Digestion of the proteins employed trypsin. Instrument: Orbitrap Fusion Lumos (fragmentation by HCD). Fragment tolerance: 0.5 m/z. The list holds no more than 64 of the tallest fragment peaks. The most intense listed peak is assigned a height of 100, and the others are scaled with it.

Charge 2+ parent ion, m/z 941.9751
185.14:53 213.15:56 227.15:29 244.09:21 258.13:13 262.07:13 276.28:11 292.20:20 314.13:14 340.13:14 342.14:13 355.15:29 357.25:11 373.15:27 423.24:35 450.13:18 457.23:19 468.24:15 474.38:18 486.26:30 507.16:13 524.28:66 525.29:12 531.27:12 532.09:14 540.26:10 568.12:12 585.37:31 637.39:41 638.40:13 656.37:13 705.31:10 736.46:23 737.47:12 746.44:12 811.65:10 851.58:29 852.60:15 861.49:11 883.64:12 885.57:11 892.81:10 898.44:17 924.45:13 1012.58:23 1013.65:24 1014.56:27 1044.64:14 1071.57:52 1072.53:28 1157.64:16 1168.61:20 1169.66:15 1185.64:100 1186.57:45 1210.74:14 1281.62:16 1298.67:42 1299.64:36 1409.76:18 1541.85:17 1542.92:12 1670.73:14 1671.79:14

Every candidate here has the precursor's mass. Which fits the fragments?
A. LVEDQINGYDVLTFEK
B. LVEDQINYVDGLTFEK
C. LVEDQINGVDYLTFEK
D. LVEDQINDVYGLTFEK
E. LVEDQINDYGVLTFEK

Option A. b and y ions matched: 17 for A, 14 for B, 15 for C, 14 for D and 15 for E.

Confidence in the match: very strong, 99%
Explained peaks:
1185.64 → y10
524.28 → y4
213.15 → b2
185.14 → a2
1071.57 → y9
1186.57 → y10 M+1
1298.67 → y11
637.39 → y5
1299.64 → y11 M+1
423.24 → y3
585.37 → b5
851.58 → y7
1072.53 → y9 M+1
1014.56 → y8
736.46 → y6
1168.61 → y10-17
457.23 → b4
1409.76 → y12-17
1541.85 → y13
1281.62 → y11-17
1169.66 → y10-17 M+1
852.60 → y7 M+1
1671.79 → y14 M+1
1670.73 → y14
314.13 → a3
342.14 → b3
258.13 → y2-18
638.40 → y5 M+1
1542.92 → y13 M+1
737.47 → y6 M+1
525.29 → y4 M+1
276.28 → y2
885.57 → y15^2